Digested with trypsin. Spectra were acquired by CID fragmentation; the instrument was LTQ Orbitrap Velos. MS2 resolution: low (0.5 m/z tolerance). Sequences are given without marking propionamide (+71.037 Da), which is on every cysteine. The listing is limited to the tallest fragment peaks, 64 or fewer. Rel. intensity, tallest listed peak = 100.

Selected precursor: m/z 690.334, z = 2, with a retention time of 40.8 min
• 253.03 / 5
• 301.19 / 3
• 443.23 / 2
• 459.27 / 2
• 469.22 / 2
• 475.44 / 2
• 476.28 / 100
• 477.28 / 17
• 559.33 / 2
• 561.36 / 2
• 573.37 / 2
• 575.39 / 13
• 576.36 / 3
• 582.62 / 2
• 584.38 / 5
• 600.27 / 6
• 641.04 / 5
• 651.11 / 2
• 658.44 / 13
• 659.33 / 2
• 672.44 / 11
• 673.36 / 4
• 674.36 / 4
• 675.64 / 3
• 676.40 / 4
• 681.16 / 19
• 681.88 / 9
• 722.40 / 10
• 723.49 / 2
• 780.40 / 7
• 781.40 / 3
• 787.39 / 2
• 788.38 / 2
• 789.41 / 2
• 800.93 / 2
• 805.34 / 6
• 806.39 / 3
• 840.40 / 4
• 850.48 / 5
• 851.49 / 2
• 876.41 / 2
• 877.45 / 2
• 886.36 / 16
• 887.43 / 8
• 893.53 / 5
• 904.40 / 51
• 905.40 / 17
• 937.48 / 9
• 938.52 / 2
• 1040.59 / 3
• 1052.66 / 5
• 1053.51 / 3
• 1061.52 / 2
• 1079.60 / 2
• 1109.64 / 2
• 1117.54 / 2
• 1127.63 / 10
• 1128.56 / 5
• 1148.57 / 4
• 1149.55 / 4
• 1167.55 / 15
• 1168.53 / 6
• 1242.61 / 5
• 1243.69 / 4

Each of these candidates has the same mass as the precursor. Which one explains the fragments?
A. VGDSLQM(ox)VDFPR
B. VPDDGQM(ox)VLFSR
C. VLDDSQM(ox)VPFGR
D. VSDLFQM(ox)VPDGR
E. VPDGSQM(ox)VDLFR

Pick C, VLDDSQM(ox)VPFGR.

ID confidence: firm
Ions assigned:
y4: 476.28
b8: 904.40
prec-H2O++: 681.16
b8 iso1: 905.40
y4 iso1: 477.28
b8-H2O: 886.36
y10: 1167.55
y5: 575.39
b6: 658.44
y6: 722.40
y8: 937.48
y10 iso1: 1168.53
b7: 805.34
y10++: 584.38
y9: 1052.66
y7: 850.48
b10: 1148.57
y9 iso1: 1053.51
y5 iso1: 576.36
b7 iso1: 806.39
y7 iso1: 851.49
y8++: 469.22
b6 iso1: 659.33
y6 iso1: 723.49
b7-H2O: 787.39
a8: 876.41
y4-NH3: 459.27
b4: 443.23
y8 iso1: 938.52